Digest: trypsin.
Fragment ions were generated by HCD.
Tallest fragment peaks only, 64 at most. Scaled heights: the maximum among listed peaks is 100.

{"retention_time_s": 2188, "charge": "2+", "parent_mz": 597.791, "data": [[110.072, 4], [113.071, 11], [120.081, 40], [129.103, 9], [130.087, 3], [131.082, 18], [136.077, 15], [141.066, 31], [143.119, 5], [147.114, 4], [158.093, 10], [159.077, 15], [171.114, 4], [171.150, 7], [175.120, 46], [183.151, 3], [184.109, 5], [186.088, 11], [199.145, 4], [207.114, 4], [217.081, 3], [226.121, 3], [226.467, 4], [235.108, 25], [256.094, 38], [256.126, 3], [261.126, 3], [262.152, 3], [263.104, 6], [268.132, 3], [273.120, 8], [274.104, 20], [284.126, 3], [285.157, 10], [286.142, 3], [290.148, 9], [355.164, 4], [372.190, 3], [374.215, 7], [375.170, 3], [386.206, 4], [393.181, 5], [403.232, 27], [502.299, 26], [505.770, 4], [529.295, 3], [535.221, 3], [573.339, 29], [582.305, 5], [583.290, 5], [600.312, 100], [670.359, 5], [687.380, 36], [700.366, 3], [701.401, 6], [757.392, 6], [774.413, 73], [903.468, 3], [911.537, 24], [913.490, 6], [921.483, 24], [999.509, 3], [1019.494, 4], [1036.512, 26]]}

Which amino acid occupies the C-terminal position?
Arginine, i.e. R.

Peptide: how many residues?
The peptide has 11 residues.

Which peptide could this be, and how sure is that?
GTDFSNAVLDR
Est. probability: 99%

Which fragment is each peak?
y1 (175.12), y2 (290.15), y3 (403.23), y4 (502.30), y5 (573.34), y6 (687.38), y7 (774.41), y8 (921.48), y9 (1036.51), b2 (159.08), b3 (274.10), y1-NH3 (158.09), y2-NH3 (273.12), y3-NH3 (386.21), y6-NH3 (670.36), y7-NH3 (757.39), y8-H2O (903.47), b2-H2O (141.07), b3-H2O (256.09), a2 (131.08), internal-AV-CO (143.12), internal-AV (171.11), internal-NA (186.09), internal-FS-CO (207.11), internal-TD (217.08), internal-FS (235.11), internal-DF (263.10), internal-NAV (285.16), internal-SNAV (372.19), Imm-F (120.08)

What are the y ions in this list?
y1, y2, y3, y4, y5, y6, y7, y8 and y9.

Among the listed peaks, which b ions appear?
b2 and b3.

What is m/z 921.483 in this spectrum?
Assignment for m/z 921.483: y8, i.e. the last 8 residues (FSNAVLDR), charge 1+.

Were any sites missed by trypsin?
The peptide contains none.